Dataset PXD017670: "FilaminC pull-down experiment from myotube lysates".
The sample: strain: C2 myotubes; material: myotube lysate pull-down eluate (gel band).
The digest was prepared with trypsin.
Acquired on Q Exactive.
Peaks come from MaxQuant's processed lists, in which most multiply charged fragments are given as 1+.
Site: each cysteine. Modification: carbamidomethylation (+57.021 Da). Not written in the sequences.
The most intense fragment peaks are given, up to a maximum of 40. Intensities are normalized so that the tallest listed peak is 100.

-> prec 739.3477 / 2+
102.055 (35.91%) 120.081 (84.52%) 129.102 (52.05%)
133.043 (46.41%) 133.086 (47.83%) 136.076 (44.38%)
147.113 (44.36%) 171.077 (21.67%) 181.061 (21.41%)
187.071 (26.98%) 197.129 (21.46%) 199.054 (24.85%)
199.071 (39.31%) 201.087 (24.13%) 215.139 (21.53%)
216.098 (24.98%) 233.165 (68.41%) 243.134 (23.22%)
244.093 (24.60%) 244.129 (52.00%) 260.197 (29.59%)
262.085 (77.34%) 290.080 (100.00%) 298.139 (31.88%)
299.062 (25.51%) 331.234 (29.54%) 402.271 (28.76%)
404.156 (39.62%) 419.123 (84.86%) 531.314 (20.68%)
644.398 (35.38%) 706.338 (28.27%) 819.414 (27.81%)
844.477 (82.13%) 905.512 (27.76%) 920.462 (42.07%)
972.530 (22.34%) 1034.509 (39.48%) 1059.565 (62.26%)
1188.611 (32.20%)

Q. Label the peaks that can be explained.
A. y1 +K 147.113 | y2 +L 260.197 | y3 +A 331.234 | y4 +A 402.271 | y5 +E 531.314 | y6 +L 644.398 | y8 +AE 844.477 | y9 +Q 972.530 | y10 +S 1059.565 | y11 +E 1188.611 | b2 +CE 290.080 | b3 +E 419.123 | y1-H2O 129.102 | a1 133.043 | a2 262.085 | int(AE) 201.087 | int(EL-CO) 215.139 | int(SQ) 216.098 | int(EL) 243.134 | imm(E) 102.055

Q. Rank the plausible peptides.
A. CEESQAELEAALK (firm)

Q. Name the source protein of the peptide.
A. Myosin-3 (Myh3, P13541, Mus musculus), residues 1461 to 1473.

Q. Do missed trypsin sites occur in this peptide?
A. The peptide contains none.

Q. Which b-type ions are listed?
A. b2 and b3.

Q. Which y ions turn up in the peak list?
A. y1, y2, y3, y4, y5, y6, y8, y9, y10 and y11.